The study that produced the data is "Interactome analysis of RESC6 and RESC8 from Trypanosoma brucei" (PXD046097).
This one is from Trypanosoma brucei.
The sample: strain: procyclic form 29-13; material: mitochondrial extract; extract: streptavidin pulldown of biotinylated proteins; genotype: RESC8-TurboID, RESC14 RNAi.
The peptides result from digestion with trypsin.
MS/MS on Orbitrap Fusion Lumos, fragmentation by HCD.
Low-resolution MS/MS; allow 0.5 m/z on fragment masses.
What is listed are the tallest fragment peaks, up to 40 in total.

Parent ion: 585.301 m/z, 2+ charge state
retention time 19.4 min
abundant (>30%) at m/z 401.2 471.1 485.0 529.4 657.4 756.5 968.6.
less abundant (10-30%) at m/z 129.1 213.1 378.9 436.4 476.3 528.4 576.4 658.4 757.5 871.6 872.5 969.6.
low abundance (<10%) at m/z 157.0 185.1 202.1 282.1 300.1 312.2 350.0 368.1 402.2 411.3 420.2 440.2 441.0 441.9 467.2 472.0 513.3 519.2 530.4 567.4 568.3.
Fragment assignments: y8^2 at 485.0, y3 at 401.2, y5 at 657.4, y8 at 968.6, y6 at 756.5, y4 at 529.4, y7 at 871.6, y9^2 at 528.4, y6^2 at 378.9, y8 13C at 969.6, y7 13C at 872.5, y5 13C at 658.4, y7^2 at 436.4, y6 13C at 757.5, parent-H2O^2 at 576.4, y4 13C at 530.4, b6 at 513.3, b3-NH3 at 185.1, y3 13C at 402.2, b3 at 202.1
Likeliest peptide: GGSPDVQKPRE, probability 99%
PTMs: none; Intensity explained: 69%; Bonds covered: 7 of 10; From protein: Methyltransferase type 11 domain-containing protein (Tb09.211.4740, Q38D36); Protein's organism: Trypanosoma brucei; Residues whose order the peaks leave open: P9-E11